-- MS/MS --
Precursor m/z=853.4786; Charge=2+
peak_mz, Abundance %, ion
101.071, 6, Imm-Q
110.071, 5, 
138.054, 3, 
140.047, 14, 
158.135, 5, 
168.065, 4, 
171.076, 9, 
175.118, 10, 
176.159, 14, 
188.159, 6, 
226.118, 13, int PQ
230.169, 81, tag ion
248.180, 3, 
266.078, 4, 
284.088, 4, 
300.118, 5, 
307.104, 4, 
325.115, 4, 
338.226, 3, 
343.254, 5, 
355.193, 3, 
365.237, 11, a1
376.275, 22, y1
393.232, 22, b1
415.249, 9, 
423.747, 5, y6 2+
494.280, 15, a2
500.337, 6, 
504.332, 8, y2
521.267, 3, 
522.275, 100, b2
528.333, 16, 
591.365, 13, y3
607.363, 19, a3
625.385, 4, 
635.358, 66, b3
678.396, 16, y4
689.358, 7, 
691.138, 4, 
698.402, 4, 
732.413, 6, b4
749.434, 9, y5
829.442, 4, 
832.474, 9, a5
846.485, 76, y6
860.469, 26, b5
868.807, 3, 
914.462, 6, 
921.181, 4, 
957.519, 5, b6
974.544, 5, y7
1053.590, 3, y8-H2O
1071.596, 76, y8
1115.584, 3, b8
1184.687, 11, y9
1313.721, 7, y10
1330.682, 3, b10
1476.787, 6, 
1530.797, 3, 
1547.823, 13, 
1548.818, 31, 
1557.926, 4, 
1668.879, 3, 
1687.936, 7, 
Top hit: [TMT6plex]-YELPQPASSQK[TMT6plex]
Confidence: 0.99
PTMs: a TMT 6/10/11-plex tag on the N-terminus and a TMT 6/10/11-plex tag on K11
Elemental formula: C71[13C]8H126N16[15N]2O23
Intensity explained: 73%
Bonds covered: 10 of 10
Measured neutral mass: 1704.943 Da
Stretches of unproven order: none

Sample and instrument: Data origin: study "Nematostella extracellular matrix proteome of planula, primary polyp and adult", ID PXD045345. Origin (species): Nematostella vectensis. Experimental condition: material: decellularized mesoglea (extracellular matrix). The proteins were cleaved with trypsin. Data were collected on Q Exactive.